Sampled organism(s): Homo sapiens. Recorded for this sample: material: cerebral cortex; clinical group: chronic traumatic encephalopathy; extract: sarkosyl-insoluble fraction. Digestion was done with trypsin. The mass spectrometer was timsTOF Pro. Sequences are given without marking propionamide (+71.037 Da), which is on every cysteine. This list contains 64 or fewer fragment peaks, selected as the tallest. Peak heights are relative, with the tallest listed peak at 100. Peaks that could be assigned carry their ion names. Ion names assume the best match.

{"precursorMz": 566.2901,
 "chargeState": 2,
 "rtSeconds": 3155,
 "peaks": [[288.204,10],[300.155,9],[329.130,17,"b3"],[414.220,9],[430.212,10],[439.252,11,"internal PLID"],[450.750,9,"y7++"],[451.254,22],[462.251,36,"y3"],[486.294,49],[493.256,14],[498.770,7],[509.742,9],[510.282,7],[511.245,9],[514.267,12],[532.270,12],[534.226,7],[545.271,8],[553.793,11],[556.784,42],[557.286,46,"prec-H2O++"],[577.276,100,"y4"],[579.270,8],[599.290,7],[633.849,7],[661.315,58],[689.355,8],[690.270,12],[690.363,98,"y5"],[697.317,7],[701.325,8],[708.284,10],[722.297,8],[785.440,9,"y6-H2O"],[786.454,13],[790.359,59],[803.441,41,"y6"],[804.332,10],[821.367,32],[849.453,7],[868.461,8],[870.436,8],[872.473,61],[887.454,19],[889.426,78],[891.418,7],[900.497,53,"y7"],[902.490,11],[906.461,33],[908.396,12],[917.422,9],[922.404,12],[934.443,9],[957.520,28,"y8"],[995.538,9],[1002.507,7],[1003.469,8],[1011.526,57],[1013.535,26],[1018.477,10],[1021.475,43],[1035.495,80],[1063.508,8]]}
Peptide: CGPLIDLCR (99%)
Chemical formula: C47H82N14O14S2
Explained intensity: 30%
Source protein: Threonine--tRNA ligase 1, cytoplasmic (TARS1, P26639)
Location: 254-262
Taxon: Homo sapiens